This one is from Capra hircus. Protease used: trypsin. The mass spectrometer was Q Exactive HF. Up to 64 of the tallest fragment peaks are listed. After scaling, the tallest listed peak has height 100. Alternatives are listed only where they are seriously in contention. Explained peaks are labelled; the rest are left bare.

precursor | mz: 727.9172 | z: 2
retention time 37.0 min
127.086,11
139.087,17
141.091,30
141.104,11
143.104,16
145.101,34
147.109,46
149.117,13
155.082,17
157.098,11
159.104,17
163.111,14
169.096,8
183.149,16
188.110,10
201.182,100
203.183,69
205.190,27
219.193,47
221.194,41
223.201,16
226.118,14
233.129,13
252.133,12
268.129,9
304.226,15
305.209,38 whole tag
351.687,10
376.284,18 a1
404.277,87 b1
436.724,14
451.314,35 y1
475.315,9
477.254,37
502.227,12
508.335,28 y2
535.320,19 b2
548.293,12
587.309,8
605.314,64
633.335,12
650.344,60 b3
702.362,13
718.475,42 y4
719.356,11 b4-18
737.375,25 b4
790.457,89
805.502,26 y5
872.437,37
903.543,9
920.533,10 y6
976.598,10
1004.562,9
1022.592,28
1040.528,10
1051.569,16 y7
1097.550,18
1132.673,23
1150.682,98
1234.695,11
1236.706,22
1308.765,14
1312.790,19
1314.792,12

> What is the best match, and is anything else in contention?
(+304.21)-VMDSPLGK(+304.21)
Certainty: high, 90%

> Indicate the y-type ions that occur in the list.
y1, y2, y4, y5, y6 and y7.

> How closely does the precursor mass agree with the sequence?
theoretical_mz=727.9285; error=-15.5 ppm.